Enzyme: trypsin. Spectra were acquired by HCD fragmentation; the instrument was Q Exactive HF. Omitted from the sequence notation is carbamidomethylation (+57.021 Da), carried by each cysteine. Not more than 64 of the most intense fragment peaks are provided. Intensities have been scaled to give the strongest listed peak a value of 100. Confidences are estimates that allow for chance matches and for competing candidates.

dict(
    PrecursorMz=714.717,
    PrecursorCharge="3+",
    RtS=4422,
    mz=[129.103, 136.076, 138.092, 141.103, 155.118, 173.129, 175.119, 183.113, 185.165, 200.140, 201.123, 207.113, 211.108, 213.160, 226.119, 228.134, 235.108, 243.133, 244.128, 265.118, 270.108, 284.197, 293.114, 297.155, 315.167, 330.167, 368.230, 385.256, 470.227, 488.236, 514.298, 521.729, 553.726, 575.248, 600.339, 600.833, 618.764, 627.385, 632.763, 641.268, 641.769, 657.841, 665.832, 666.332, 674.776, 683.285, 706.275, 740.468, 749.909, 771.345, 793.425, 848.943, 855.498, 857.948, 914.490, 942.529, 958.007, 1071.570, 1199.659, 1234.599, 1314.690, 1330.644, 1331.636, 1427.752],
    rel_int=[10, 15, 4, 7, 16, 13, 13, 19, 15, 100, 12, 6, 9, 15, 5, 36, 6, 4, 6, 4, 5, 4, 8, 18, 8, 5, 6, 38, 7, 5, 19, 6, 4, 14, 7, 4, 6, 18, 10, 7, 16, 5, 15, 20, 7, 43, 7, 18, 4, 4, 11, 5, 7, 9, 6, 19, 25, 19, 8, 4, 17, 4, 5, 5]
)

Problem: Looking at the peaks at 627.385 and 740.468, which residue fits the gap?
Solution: The interval measures 113.083 and matches leucine or isoleucine (L/I), residue mass 113.084.

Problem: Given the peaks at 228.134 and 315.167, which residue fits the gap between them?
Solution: The gap amounts to 87.033; the matching residue is serine (S) at residue mass 87.032.

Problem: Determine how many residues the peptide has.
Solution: It has 19 residues.

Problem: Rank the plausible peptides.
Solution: NLSLESAIDKESDLLEPLR - high

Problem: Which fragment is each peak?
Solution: 175.119 y1, 385.256 y3, 514.298 y4, 627.385 y5, 740.468 y6, 855.498 y7, 942.529 y8, 1199.659 y10, 600.339 y10 2+, 1314.690 y11, 749.909 y13 2+, 793.425 y14 2+, 857.948 y15 2+, 914.490 y16 2+, 958.007 y17 2+, 228.134 b2, 315.167 b3, 1071.570 b10, 368.230 y3-NH3, 848.943 y15-H2O 2+, 211.108 b2-NH3, 297.155 b3-H2O, 200.140 a2, 173.129 int LS-CO, 183.113 int LS-H2O, 201.123 int LS, 243.133 int LE, 244.128 int DK, 330.167 int SLE

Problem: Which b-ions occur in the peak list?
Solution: b2, b3 and b10.

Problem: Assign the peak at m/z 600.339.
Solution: m/z 600.339 is labelled y10 2+, which refers to the last 10 residues (KESDLLEPLR), charge 2+.

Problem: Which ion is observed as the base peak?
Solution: The peak at m/z 200.140 is a2: the first 2 residues (NL), charge 1+, minus CO.

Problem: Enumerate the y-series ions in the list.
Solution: y1, y3, y4, y5, y6, y7, y8, y10, y11, y13, y14, y15, y16 and y17.